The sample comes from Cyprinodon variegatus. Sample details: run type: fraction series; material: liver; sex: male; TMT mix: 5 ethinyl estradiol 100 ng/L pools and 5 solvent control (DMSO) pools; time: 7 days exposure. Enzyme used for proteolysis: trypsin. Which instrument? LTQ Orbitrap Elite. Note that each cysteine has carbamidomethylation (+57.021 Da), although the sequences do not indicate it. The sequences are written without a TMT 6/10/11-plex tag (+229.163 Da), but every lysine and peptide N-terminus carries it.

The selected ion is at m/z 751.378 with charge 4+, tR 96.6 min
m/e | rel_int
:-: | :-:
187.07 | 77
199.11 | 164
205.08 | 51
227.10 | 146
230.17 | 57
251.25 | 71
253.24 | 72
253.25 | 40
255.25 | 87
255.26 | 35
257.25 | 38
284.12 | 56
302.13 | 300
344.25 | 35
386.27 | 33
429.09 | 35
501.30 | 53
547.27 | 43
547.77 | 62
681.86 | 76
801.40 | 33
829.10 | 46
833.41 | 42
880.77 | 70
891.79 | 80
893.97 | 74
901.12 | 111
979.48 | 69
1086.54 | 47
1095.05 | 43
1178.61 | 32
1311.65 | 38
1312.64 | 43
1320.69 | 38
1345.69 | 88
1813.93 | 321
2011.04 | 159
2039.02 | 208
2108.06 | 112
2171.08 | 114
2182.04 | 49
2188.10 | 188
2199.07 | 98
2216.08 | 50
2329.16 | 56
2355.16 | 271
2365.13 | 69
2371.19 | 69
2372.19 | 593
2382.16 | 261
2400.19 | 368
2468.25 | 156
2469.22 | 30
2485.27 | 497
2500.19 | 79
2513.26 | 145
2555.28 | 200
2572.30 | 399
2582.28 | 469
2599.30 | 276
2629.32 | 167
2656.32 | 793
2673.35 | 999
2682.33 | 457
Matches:
* RDYWENIRPASGRPQCPSLSTPEG: strong, 90%
Modified residues: only the fixed ones; Explained intensity: 40%; Backbone bonds with an ion: 10 of 23; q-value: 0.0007; Precursor neutral mass: 3001.483 Da; Cleavage: one end was not made by the enzyme; Order taken from the database: Y3-E5, I7-R8, P9-C16, P17-S18, S20-T21, E23-G24
Explained peaks:
- a18, 2372.19
- a19, 2485.27
- b20-H2O, 2582.28
- b18, 2400.19
- b13-NH3, 1813.93
- y3, 302.13
- b18-H2O, 2382.16
- a16, 2188.10
- b19, 2513.26
- b21+++, 901.12
- b16-NH3, 2199.07
- b8-NH3, 1345.69
- y2-H2O, 187.07
- b8++, 681.86
- b5, 979.48
- tag ion, 230.17
- y3-H2O, 284.12
- b2, 501.30
- y2, 205.08
- b16, 2216.08
- b6++, 547.27
- b4-NH3, 833.41
- b1, 386.27